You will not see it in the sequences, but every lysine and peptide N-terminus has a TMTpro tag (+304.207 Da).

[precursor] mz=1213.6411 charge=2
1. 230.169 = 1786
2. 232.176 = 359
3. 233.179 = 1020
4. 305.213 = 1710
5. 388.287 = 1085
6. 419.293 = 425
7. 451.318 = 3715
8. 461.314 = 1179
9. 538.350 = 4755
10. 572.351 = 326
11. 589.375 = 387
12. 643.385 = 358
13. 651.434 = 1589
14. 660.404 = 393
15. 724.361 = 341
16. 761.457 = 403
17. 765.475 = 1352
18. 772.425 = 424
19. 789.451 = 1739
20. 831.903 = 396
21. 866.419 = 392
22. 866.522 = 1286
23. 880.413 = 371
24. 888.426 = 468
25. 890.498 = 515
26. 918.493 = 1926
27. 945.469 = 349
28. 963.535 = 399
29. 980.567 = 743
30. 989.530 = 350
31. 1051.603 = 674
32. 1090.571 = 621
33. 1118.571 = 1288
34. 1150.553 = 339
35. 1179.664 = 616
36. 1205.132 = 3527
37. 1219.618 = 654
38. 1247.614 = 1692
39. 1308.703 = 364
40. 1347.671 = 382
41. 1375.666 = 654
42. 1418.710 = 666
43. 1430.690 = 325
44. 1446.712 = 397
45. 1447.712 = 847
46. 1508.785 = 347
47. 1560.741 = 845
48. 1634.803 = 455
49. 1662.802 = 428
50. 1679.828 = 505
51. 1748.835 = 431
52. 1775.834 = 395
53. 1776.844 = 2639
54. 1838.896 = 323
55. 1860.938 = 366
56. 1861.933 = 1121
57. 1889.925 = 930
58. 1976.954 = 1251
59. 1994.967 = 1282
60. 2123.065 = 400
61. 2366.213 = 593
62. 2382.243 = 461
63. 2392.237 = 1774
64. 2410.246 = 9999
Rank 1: RQAEEAEEQANTNLSK
How sure: 99%
Other contenders: nothing close
Modified residues: only the fixed ones
Calculated monoisotopic mass: 2425.2694 Da
Explained intensity: 55%
Bonds covered: 15 of 15
Neutral mass: 2425.268 Da
Order not fixed by the main ion series: none
Assignments: {"305.213": "tag ion", "451.318": "y1", "461.314": "b1", "538.350": "y2", "572.351": "b2-NH3", "589.375": "b2", "643.385": "b3-NH3", "651.434": "y3", "660.404": "b3", "761.457": "a4", "765.475": "y4", "772.425": "b4-NH3", "789.451": "b4", "866.522": "y5", "888.426": "b13^2", "890.498": "a5", "918.493": "b5", "963.535": "y6-NH3", "980.567": "y6", "989.530": "b6", "1051.603": "y7", "1090.571": "a7", "1118.571": "b7", "1179.664": "y8", "1205.132": "precursor-NH3^2", "1219.618": "a8", "1247.614": "b8", "1308.703": "y9", "1347.671": "a9", "1375.666": "b9", "1418.710": "a10", "1446.712": "b10", "1508.785": "y11", "1560.741": "b11", "1775.834": "b13"}

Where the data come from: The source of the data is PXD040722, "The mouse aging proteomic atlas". The sample material stems from Mus musculus. Conditions of this sample: strain: C57BL/6J; genotype: wild type; mixed in run: ages 6, 15, 24 and 30 months. Digested with trypsin. Acquired on Orbitrap Fusion Lumos.